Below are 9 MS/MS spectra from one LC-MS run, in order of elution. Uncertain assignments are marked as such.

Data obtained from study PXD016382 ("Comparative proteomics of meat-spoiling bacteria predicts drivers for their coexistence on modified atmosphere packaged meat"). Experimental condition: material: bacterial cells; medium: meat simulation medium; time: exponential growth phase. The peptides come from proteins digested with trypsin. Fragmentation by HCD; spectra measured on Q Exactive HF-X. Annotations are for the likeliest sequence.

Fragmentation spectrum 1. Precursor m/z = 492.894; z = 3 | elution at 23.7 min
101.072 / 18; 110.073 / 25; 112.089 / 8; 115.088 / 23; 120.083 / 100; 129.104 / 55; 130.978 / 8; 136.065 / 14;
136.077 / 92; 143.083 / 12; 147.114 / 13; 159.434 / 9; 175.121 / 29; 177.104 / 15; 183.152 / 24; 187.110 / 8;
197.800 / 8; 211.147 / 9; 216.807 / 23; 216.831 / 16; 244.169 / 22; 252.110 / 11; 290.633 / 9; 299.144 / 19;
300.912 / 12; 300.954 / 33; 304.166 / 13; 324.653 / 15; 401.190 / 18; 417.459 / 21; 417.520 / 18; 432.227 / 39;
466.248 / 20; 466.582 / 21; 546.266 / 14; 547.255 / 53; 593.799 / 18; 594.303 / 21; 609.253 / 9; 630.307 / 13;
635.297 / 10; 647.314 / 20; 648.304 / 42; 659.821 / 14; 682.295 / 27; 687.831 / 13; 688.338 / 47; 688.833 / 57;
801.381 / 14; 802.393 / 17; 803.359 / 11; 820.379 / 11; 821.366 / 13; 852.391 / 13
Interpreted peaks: 101.072 immonium Q, 110.073 immonium H, 112.089 immonium R-NH3, 120.083 immonium F, 175.121 y1+, 304.166 y2+, 324.653 y5++, 432.227 y3+, 547.255 y4+, 648.304 y5+, 682.295 b7+, 852.391 y7+
Matches:
1. TNHNSAGFTN(deam)QER, confident, 98%
Mods: deamidation on N10

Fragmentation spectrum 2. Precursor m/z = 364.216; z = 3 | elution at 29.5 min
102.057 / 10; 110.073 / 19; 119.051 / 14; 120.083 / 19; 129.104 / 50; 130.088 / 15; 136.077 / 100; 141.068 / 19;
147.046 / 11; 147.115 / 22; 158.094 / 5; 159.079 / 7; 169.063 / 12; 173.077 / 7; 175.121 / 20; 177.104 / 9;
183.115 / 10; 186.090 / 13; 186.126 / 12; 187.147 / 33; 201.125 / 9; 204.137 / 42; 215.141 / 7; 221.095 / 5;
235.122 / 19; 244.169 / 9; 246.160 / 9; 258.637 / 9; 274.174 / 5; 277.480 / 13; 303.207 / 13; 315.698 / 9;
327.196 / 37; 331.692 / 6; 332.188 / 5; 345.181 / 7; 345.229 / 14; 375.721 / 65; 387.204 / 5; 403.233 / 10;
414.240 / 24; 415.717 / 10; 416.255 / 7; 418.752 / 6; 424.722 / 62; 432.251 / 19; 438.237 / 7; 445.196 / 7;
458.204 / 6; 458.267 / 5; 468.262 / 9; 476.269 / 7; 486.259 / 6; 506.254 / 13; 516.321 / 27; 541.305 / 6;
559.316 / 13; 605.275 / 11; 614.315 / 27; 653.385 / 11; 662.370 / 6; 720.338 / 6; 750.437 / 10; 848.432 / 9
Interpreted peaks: 102.057 immonium E, 129.104 y1-H2O+, 130.088 y1-NH3+, 147.115 y1+, 186.126 y2-H2O+, 187.147 a2+, 204.137 y2+, 215.141 b2+, 303.207 y3+, 345.181 int(KDT), 414.240 y4-H2O+, 432.251 y4+, 445.196 int(DTVE), 458.267 b4+, 541.305 b5-H2O+, 559.316 b5+
Matches:
1. TIKDTVEVGK as its M+1 isotope, confident, 99%
Mods: none

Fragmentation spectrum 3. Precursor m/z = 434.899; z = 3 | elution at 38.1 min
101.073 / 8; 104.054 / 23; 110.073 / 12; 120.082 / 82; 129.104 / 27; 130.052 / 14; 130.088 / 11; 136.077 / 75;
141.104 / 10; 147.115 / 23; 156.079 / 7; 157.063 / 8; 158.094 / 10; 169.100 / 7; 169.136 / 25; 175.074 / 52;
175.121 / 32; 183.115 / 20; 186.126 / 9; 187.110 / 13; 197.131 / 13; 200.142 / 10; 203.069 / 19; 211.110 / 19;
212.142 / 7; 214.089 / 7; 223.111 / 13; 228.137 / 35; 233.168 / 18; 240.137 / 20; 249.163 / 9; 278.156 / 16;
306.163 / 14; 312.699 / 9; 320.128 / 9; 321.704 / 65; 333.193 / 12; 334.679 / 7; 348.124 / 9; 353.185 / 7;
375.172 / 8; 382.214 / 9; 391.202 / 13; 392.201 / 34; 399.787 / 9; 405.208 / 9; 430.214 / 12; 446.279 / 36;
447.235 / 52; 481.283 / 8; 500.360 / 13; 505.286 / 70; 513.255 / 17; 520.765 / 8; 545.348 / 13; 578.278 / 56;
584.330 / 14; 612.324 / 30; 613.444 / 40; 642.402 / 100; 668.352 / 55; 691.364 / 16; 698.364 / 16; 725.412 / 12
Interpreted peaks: no assignments
Matches: no reliable match

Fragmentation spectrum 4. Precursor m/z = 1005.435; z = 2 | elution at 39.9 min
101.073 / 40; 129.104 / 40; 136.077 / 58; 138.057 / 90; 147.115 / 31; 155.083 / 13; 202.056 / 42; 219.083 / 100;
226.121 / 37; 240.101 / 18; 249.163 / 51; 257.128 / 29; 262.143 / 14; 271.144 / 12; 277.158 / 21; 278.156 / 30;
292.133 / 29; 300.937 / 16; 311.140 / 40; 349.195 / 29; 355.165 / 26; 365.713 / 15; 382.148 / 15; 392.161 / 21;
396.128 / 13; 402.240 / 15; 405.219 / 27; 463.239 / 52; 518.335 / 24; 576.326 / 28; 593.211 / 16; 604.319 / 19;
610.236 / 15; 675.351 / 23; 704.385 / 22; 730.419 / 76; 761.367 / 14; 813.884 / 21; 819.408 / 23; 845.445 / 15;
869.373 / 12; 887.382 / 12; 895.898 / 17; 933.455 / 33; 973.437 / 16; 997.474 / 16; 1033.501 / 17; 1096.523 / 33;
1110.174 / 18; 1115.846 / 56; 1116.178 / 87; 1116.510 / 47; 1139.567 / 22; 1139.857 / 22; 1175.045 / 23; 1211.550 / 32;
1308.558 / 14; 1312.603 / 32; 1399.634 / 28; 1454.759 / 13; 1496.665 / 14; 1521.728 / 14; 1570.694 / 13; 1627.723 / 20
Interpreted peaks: 101.073 immonium Q, 129.104 y1-H2O+, 136.077 immonium Y, 147.115 y1+, 155.083 b2-CH4SO+, 219.083 b2+, 278.156 y2+, 349.195 y3+, 382.148 b3+, 392.161 int(YGGN), 463.239 y4+, 576.326 y5+, 593.211 b6-NH3+, 610.236 b6+, 704.385 y6+, 819.408 y7+, 887.382 y16-NH3++, 895.898 y16++, 933.455 y8+, 1096.523 y9+, 1211.550 y10+, 1312.603 y11+, 1399.634 y12+, 1570.694 y14+, 1627.723 y15+
Matches:
1. AM(ox)YGGNSTDYNDQLNAMK as its M+1 isotope, confident, 99%
Mods: oxidation on M2

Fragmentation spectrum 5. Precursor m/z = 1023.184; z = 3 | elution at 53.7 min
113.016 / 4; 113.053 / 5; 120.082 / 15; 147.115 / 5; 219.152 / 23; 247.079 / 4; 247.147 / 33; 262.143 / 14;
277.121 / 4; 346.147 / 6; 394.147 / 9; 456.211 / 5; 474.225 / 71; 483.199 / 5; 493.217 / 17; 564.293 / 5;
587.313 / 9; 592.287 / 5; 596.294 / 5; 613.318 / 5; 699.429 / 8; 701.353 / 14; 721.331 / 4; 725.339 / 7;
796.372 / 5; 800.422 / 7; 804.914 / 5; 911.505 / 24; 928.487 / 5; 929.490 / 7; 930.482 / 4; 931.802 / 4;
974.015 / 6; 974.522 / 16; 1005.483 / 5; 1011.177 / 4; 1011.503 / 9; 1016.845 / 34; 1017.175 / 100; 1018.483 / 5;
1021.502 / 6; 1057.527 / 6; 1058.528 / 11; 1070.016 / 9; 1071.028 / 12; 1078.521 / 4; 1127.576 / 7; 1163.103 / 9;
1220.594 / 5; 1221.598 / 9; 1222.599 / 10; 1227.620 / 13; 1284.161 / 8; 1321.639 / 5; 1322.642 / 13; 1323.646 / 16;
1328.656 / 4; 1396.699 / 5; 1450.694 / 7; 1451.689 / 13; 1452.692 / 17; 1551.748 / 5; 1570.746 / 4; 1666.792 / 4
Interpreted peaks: 120.082 immonium F, 346.147 b3-NH3+, 483.199 b4-NH3+, 596.294 b5-NH3+, 613.318 b5+, 699.429 y6+, 725.339 b6-NH3+, 796.372 b7-NH3+, 804.914 y14++, 911.505 y8+, 1016.845 precursor-H2O+++, 1017.175 precursor-NH3+++, 1021.502 y18++, 1070.016 b19-NH3++, 1071.028 y19++, 1078.521 b19++, 1127.576 y20++, 1163.103 y21++, 1227.620 y22++, 1284.161 y23++
Matches:
1. QFSHLEAIVNSMTPAEREDPDLINPSR as its M+1 isotope, probable, 90%
Mods: none

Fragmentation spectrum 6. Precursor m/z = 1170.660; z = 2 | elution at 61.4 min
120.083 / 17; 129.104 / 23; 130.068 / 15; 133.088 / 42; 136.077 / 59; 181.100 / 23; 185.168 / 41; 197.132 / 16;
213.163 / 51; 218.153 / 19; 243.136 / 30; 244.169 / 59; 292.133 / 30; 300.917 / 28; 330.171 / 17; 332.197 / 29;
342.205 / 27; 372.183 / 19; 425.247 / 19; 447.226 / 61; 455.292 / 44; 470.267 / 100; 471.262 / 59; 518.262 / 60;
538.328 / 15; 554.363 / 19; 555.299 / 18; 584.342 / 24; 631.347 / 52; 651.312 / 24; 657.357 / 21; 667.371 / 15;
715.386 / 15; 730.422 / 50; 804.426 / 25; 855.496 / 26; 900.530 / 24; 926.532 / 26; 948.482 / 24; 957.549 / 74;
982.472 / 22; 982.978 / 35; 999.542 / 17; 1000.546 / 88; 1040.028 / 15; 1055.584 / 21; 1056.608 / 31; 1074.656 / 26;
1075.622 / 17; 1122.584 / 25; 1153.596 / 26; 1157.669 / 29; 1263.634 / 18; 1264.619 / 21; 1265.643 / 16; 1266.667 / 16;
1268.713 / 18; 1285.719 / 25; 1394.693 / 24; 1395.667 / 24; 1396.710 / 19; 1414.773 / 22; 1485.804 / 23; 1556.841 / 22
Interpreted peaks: 129.104 y1-H2O+, 185.168 a2+, 213.163 b2+, 218.153 y2+, 330.171 int(EVT), 332.197 y3+, 342.205 int(IEV), 447.226 y4+, 455.292 b4+, 518.262 y5+, 554.363 b5+, 631.347 y6+, 730.422 y7+, 855.496 b8+, 900.530 y9+, 926.532 b9+, 957.549 y10+, 1055.584 b10+, 1056.608 y11+, 1157.669 y12+, 1266.667 b12-H2O+, 1268.713 y13-NH3+, 1285.719 y13+, 1414.773 y14+, 1485.804 y15+, 1556.841 y16+
Matches:
1. VIIEVTEAAEQTVGGIVLAN(deam)NAK, likely, 80%
2. VIIEVTEAAEQTVGGIVLANN(deam)AK, unlikely, 5%
Too few site-determining ions to place the modification firmly.

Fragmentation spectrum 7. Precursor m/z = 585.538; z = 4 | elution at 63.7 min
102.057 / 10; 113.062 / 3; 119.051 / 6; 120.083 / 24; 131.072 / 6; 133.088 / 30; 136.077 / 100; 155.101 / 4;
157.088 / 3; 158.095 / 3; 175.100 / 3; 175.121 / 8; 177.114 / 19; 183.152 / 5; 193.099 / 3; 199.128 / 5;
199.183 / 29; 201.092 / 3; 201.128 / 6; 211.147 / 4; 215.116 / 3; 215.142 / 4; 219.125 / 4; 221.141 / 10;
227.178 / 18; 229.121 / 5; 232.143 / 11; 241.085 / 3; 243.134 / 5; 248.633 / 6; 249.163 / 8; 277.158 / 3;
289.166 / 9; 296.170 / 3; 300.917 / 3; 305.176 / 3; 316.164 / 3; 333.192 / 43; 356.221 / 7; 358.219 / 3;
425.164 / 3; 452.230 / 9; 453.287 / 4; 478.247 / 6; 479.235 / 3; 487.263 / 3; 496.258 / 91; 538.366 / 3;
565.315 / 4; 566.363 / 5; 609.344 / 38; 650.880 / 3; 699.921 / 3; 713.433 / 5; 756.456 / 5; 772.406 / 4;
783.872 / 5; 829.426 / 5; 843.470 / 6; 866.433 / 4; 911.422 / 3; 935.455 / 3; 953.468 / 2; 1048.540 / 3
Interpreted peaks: 102.057 immonium E, 120.083 immonium F, 136.077 immonium Y, 158.095 y1-NH3+, 175.121 y1+, 183.152 int(PL-CO), 199.183 a2+, 201.128 int(SI), 211.147 int(PL), 215.116 y2-NH3+, 227.178 b2+, 232.143 y2+, 248.633 y4++, 249.163 int(YL-CO), 277.158 int(YL), 296.170 y5-H2O++, 305.176 y5++, 316.164 y3-NH3+, 333.192 y3+, 356.221 b3+, 358.219 int(PLF), 425.164 int(E(al)SIA), 478.247 y4-H2O+, 479.235 y4-NH3+, 487.263 int(EPLF), 496.258 y4+, 538.366 a5+, 566.363 b5+, 609.344 y5+, 713.433 b6+, 772.406 y6+, 829.426 y7+, 866.433 b7+, 935.455 b8-H2O+, 953.468 b8+, 1048.540 b9-H2O+
Matches:
1. IIEPLFESIAEEDGYLYTGR + an aluminium ion in place of three protons (+23.958 Da) (site open), probable, 90%

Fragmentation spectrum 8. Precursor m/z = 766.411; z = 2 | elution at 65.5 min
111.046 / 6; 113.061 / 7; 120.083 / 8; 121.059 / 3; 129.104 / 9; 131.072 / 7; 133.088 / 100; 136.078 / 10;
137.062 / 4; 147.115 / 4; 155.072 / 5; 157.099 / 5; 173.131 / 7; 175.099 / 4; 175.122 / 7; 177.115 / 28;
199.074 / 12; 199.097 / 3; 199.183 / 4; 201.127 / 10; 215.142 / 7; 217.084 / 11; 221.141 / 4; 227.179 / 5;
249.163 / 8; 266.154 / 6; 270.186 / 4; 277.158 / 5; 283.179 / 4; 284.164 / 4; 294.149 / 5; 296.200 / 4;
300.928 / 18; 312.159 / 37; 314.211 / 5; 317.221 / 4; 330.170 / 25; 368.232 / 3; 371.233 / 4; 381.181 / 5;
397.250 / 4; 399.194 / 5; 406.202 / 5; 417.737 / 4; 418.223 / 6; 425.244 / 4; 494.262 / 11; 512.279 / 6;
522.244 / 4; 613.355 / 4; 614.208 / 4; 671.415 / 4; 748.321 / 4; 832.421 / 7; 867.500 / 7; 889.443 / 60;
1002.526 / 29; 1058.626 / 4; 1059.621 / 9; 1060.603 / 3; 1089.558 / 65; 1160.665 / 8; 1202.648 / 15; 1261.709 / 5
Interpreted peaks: 120.083 immonium F, 173.131 int(SL-CO), 175.122 y1+, 199.074 b2-H2O+, 199.183 int(LL-CO), 201.127 int(SL), 217.084 b2+, 227.179 int(LL), 296.200 int(SLL-H2O), 312.159 b3-H2O+, 314.211 int(SLL), 330.170 b3+, 371.233 int(LSLG), 418.223 y3+, 425.244 b4-H2O+, 512.279 b5-H2O+, 832.421 y7+, 889.443 y8+, 1002.526 y9+, 1089.558 y10+, 1202.648 y11+
Matches:
1. ESLLSLGN(-nh3)GFLGWR, likely, 70%

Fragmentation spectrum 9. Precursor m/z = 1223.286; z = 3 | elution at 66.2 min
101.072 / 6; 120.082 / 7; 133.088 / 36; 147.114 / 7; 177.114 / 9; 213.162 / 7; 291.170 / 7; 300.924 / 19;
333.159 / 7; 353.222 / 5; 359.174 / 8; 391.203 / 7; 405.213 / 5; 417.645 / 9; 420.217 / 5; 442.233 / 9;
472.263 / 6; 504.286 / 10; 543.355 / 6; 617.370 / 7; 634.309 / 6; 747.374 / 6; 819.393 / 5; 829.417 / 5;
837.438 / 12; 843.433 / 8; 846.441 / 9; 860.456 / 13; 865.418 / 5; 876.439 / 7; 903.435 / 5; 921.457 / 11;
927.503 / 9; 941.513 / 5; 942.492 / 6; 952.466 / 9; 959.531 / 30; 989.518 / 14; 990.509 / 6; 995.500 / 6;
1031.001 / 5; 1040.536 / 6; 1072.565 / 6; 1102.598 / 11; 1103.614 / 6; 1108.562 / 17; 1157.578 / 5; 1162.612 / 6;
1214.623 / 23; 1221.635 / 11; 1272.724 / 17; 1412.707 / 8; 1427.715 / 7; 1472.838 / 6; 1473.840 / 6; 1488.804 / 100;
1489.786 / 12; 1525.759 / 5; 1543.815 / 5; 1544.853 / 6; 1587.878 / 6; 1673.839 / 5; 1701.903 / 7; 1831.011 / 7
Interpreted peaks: 101.072 immonium Q, 120.082 immonium F, 147.114 y1+, 291.170 y3+, 333.159 b3+, 420.217 y4+, 876.439 y8+, 903.435 b8-H2O+, 921.457 b8+, 989.518 y9+, 1102.598 y10+, 1272.724 y12+, 1472.838 y14+, 1473.840 y14+ iso1
Matches:
1. FGQPTDKFPTNM(ox)AQNGNTSAASIGLLLDELVESGK as its M+1 isotope, possible, 55%
2. FGQPTDKFPTNM(ox)AQN(deam)GNTSAASIGLLLDELVESGK, unlikely, 25%
A deamidated peptide is hard to tell from a heavier isotope of the unmodified one.